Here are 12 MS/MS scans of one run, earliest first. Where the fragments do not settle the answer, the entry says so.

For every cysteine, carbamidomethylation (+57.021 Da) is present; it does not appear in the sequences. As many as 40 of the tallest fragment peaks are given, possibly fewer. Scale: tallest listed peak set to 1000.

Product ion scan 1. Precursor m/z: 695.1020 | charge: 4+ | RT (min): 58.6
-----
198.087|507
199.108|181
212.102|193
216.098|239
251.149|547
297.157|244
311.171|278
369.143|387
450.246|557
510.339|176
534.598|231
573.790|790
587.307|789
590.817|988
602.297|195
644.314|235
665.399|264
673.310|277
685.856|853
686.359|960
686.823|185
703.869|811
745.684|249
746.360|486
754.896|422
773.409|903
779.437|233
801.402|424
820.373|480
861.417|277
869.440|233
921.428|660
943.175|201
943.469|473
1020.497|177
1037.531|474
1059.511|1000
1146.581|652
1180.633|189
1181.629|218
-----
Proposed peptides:
  VSQLIHNSSAHPNVASCTVSVHFQR via the M+2 peak, probability 90%
Backbone bonds with an ion: 6 of 24 | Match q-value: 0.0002
Peak labels:
mz,ion
297.157,b3-H2O
311.171,PNV internal
450.246,y3
534.598,y14³⁺
587.307,y4
745.684,y20³⁺
773.409,y6
801.402,y14²⁺
861.417,y15-NH3²⁺
943.469,b18-H2O²⁺
1020.497,b10-NH3
1037.531,b10

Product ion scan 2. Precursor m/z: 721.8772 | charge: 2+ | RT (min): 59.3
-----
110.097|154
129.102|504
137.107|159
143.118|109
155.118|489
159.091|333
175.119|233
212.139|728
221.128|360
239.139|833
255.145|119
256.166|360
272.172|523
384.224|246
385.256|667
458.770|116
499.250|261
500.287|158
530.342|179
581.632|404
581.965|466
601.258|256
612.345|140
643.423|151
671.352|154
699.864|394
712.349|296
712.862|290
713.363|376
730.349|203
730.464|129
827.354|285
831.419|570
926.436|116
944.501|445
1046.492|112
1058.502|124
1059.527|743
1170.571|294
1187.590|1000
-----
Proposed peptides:
  [+26.0157]-TKQDLTTEDIPR, probability 80%
  something unlisted, probability 20%
Peak labels:
mz,ion
175.119,y1
239.139,b2-NH3
255.145,y2-NH3
256.166,b2
272.172,y2
384.224,b3
385.256,y3
499.250,b4
500.287,y4
713.363,prec-NH3²⁺
831.419,y7
926.436,b8-NH3
944.501,y8
1058.502,b9
1059.527,y9
1170.571,y10-NH3
1187.590,y10

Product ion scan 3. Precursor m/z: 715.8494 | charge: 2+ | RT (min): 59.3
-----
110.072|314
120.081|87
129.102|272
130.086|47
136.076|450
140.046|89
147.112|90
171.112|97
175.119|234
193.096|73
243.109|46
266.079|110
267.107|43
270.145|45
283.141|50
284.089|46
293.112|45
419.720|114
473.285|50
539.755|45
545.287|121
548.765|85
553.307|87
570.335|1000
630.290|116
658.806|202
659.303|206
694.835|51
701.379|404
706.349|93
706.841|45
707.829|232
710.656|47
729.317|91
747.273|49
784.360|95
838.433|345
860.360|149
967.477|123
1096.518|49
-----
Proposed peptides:
  IGYEEHMPGQLR via the M+1 peak, probability 99%
Backbone bonds with an ion: 9 of 11 | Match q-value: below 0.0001
Peak labels:
mz,ion
110.072,imm H
136.076,imm Y
171.112,b2
175.119,y1
267.107,EH internal
283.141,PGQ internal
293.112,YE internal
419.720,y7²⁺
473.285,y4
539.755,y9-H2O²⁺
548.765,y9²⁺
553.307,y5-NH3
570.335,y5
630.290,y10²⁺
658.806,y11²⁺
659.303,y11²⁺ M+1
701.379,y6
706.349,prec-H2O²⁺
706.841,prec-NH3²⁺
729.317,b6
838.433,y7
860.360,b7
967.477,y8
1096.518,y9

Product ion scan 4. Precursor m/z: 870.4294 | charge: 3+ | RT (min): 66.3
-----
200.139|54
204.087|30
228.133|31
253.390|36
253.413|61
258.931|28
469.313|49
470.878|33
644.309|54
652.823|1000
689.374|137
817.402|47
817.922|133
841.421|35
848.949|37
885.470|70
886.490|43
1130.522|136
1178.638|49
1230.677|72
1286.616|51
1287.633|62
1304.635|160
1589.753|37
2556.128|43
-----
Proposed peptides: not identified

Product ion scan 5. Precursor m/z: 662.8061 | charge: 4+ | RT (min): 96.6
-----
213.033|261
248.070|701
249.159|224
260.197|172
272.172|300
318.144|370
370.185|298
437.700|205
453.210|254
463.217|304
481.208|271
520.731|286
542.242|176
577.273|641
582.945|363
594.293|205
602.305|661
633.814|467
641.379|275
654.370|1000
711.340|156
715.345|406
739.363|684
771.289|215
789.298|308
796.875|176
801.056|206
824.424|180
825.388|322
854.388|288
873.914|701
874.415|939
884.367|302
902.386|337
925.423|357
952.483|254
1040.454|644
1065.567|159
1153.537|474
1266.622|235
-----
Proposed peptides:
  SCMATHTLPGYYLLDADHGSWPR, probability 75%
  something unlisted, probability 25%
Peak labels:
mz,ion
248.070,b2
272.172,y2
318.144,PGY internal
370.185,y6²⁺
463.217,y8²⁺
481.208,PGYY internal
520.731,y9²⁺
577.273,y10²⁺
582.945,y15³⁺
594.293,PGYYL internal
602.305,y5
633.814,y11²⁺
715.345,y12²⁺
739.363,y6
771.289,b7-H2O
789.298,b7
796.875,y13²⁺
801.056,y21³⁺
825.388,y14²⁺
854.388,y7
873.914,y15²⁺
874.415,y15²⁺ M+1
884.367,b8-H2O
902.386,b8
925.423,y8
1040.454,y9
1153.537,y10
1266.622,y11

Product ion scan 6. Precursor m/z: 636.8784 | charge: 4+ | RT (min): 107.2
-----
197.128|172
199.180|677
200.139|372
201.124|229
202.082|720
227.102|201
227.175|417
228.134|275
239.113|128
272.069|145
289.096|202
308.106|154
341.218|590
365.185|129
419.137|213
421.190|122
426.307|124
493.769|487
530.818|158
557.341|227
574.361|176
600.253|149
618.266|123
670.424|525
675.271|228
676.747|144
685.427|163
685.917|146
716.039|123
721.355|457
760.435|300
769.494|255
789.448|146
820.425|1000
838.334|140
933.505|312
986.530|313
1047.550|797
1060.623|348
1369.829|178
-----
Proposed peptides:
  SNLSIGFVNIKPVLPGHVLVSPVR via the M+2 peak, probability 90%
Backbone bonds with an ion: 7 of 23 | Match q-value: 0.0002
Peak labels:
mz,ion
202.082,b2
530.818,y10²⁺
557.341,y5
670.424,y6
676.747,y19³⁺
685.427,y13²⁺
769.494,y7
1060.623,y10
1369.829,y13

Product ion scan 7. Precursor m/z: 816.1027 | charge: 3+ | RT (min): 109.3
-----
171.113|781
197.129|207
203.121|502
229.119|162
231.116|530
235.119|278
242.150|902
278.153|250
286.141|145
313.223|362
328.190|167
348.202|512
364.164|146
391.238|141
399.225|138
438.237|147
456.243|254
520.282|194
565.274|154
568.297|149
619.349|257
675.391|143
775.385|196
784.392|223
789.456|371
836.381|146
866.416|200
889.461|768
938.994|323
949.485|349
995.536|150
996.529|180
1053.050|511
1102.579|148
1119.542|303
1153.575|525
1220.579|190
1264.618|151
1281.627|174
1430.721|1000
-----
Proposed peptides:
  LGAVDLVPLHPITPSVTLEECGK via the M+1 peak, probability 99%
Backbone bonds with an ion: 12 of 22 | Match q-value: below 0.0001
Peak labels:
mz,ion
171.113,b2
197.129,VP internal
229.119,DL internal
235.119,HP internal
242.150,b3
286.141,AVD internal
348.202,PLH internal
364.164,y3
399.225,AVDL internal
438.237,b5-H2O
456.243,b5
775.385,y14-H2O²⁺
784.392,y14²⁺
836.381,y7
889.461,y16²⁺
938.994,y17²⁺
995.536,y18²⁺
1053.050,y19²⁺
1102.579,y20²⁺
1119.542,y10
1220.579,y11
1430.721,y13

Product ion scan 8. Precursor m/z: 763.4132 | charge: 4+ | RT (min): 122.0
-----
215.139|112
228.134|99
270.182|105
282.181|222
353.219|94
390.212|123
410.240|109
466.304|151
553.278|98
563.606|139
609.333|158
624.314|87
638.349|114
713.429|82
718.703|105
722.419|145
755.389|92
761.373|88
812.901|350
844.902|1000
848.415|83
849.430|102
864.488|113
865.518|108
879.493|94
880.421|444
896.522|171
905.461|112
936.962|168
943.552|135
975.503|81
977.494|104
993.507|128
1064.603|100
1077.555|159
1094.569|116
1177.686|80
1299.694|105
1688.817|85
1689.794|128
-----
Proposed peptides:
  GVLTANVLGAPALLAPGQFM[+15.9949]HTLHAYGWK via the M+1 peak, probability 80%
  GVLTANVLGAPALLAP[+15.9949]GQFMHTLHAYGWK via the M+1 peak, probability 10%
Too few site-determining ions to place the modification firmly.
Peak labels under the best match:
mz,ion
215.139,LT internal
270.182,b3
282.181,PAL internal
353.219,b4-H2O
390.212,y3
466.304,PALLA internal
553.278,y4
563.606,y14³⁺
624.314,y5
638.349,b7-NH3
718.703,y19³⁺
761.373,y6
812.901,y14-CH4SO²⁺
844.902,y14²⁺
879.493,b10-NH3
880.421,y15²⁺
896.522,b10
936.962,y16²⁺
975.503,y8
993.507,y17²⁺
1064.603,b12
1077.555,y19²⁺
1177.686,b13
1688.817,y14

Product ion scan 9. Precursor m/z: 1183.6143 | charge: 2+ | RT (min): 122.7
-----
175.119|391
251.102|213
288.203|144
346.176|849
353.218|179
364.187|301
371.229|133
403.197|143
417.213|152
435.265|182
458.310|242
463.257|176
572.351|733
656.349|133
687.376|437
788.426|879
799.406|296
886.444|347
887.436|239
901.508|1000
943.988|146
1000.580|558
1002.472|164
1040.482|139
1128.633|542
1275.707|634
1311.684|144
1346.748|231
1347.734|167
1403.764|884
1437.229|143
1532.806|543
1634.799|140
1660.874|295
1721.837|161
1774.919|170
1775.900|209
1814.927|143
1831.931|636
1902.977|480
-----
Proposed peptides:
  YSIVAGNQEGAFQVLTDNGLIR via the M+1 peak, probability 99%
Backbone bonds with an ion: 19 of 21 | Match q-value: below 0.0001
Peak labels:
mz,ion
175.119,y1
251.102,b2
288.203,y2
346.176,b3-H2O
364.187,b3
371.229,SIVA internal
458.310,y4
463.257,b4
572.351,y5
687.376,y6
788.426,y7
901.508,y8
1000.580,y9
1128.633,y10
1275.707,y11
1346.748,y12
1403.764,y13
1532.806,y14
1660.874,y15
1774.919,y16
1831.931,y17
1902.977,y18

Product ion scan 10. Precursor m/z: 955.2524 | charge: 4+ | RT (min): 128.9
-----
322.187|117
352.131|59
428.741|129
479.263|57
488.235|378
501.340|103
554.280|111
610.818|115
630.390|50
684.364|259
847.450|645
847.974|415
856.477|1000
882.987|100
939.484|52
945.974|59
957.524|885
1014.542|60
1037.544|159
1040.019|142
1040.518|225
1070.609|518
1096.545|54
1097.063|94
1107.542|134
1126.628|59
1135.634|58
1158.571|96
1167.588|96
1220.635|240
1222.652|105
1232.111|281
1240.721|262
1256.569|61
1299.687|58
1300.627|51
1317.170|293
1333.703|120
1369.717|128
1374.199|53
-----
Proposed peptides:
  AAGNKEIYPYILQQCKPVMEELGILTPEELGLAK via the M+2 peak, probability 90%
Backbone bonds with an ion: 15 of 33 | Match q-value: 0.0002
Peak labels:
mz,ion
428.741,y8²⁺
479.263,y9²⁺
501.340,y5
554.280,b10²⁺
610.818,b11²⁺
630.390,y6
684.364,b7
856.477,y8
939.484,b16²⁺
957.524,y9
1037.544,b18²⁺
1070.609,y10
1107.542,b10
1158.571,b20-H2O²⁺
1167.588,b20²⁺
1220.635,b11
1232.111,b21²⁺
1240.721,y12
1317.170,b23²⁺
1333.703,b12

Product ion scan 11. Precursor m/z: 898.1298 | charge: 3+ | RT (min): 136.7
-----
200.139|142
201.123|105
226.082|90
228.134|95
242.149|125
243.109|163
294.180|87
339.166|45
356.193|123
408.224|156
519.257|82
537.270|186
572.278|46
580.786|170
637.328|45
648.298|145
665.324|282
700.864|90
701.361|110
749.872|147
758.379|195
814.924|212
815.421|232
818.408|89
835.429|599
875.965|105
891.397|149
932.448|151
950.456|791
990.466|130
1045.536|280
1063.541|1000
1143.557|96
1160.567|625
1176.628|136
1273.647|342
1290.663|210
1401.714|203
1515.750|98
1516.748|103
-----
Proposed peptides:
  GIVNYRDNLDLQNIIDGIQENFK via the M+1 peak, probability 99%
Backbone bonds with an ion: 14 of 22 | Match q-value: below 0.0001
Peak labels:
mz,ion
200.139,NL-CO internal
228.134,NL internal
242.149,LQ internal
243.109,QN internal
294.180,y2
356.193,LQN internal
408.224,y3
519.257,y4-H2O
537.270,y4
572.278,b10-NH3²⁺
580.786,b10²⁺
637.328,b11²⁺
648.298,y5-NH3
665.324,y5
700.864,y12-H2O²⁺
701.361,b12²⁺
749.872,b13-NH3²⁺
758.379,b13²⁺
814.924,b14²⁺
815.421,b14²⁺ M+1
818.408,b7
835.429,y7
932.448,b8
950.456,y8
1045.536,b9
1063.541,y9
1143.557,b10-NH3
1160.567,b10
1176.628,y10
1273.647,b11
1290.663,y11
1401.714,b12
1515.750,b13
1516.748,b13 M+1

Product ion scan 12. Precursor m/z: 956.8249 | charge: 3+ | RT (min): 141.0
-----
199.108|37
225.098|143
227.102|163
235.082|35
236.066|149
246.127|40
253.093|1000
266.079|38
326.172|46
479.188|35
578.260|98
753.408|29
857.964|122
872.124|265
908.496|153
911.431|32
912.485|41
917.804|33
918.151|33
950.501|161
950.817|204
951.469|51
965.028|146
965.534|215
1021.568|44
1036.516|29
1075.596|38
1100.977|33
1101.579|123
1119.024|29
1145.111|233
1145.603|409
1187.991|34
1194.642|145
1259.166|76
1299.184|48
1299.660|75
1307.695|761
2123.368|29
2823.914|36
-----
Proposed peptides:
  DHPEVSCLLTGFLGSILQERPENVR via the M+2 peak, probability 90%
Backbone bonds with an ion: 9 of 24 | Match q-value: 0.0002
Peak labels:
mz,ion
199.108,PE-CO internal
225.098,a2
227.102,PE internal
235.082,b2-H2O
253.093,b2
326.172,PEV internal
479.188,b4
578.260,b5
753.408,y6-NH3
857.964,y15²⁺
872.124,y23³⁺
908.496,y16²⁺
965.028,y17²⁺
965.534,y17²⁺ M+1
1021.568,y18²⁺
1101.579,y19²⁺
1145.111,y20²⁺
1145.603,y20²⁺ M+1
1194.642,y21²⁺
1259.166,y22²⁺
1299.184,y23-NH3²⁺
1307.695,y23²⁺

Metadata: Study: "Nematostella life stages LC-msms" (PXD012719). This one is from Nematostella vectensis. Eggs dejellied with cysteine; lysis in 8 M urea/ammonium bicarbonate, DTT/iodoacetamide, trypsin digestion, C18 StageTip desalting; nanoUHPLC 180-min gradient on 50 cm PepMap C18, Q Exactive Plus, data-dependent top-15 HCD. Proteins were cut into peptides with trypsin. Peptide fragmentation: HCD.